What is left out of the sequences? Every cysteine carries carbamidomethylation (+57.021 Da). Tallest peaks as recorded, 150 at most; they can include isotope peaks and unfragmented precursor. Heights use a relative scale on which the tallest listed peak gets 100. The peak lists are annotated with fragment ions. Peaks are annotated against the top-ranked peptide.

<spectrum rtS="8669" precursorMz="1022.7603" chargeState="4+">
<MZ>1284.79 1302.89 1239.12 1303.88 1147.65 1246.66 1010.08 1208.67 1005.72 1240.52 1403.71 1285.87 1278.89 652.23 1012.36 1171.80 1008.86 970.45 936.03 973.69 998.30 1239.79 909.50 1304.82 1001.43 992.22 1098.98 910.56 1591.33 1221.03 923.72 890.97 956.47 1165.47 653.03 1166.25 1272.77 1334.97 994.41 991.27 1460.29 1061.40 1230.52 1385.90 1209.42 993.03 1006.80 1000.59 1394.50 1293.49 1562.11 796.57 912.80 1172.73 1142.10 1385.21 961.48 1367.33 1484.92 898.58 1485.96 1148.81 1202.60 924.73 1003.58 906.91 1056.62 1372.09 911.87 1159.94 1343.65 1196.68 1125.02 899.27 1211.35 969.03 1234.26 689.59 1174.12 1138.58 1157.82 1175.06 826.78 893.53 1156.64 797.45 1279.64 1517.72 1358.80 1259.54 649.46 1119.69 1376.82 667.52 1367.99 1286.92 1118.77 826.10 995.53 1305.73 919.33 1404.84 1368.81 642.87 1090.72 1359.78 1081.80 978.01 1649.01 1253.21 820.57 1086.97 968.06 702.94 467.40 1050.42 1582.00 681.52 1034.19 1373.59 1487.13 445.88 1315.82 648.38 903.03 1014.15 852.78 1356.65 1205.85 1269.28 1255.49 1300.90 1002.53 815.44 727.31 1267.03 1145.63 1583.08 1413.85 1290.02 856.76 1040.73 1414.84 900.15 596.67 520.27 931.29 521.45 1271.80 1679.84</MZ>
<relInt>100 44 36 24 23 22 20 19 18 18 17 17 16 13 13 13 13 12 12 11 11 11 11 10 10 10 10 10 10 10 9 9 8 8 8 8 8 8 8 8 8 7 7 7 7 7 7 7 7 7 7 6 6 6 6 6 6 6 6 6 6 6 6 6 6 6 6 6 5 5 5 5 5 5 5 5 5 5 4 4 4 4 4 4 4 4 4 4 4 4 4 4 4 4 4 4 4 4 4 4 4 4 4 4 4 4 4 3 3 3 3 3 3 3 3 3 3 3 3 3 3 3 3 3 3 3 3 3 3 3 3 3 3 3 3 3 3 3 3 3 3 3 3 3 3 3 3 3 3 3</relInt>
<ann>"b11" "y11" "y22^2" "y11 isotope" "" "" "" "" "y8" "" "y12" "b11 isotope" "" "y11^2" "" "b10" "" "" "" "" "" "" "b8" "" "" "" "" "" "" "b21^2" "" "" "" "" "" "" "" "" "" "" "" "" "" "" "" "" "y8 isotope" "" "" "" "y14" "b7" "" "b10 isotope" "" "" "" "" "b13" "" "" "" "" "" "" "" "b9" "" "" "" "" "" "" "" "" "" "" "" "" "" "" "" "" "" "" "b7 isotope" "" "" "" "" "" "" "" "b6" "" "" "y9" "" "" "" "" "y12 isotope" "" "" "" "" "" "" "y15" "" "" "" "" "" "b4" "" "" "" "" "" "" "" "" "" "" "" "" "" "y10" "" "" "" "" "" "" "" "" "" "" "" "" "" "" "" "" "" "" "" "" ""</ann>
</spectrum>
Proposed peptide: THDIEAEIFDLAEKPLNQLDFSGTTPSIDEIKQNMK - probable, 90%; or THDIEAEIFDLAEKPLNQLDFSGTTPAIDEIKQNM[Oxidation]K - unlikely, 5%
More than one peptide fits the precursor and some of the fragments.
PTMs: none
Monoisotopic mass: 4087.0096 Da
Backbone bonds with an ion: 16 of 35
Residues the ladder does not order: T1-I4, E5-A6, A12-E13, P15-F21, G23-T24, D29-K36

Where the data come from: The sample under study is from Staphylococcus aureus subsp. aureus str. Newman. Recorded for this sample: strain: Newman; material: cells; medium: chemically defined medium without methionine; treatment: methionine addition after methionine deprivation; dose: 10 mM methionine; time: 60 min after methionine addition; method: Orbitrap Elite, label-free. Enzyme used for proteolysis: trypsin. The technique used to fragment the peptides was CID. Fragment m/z values are accurate only to about 0.5.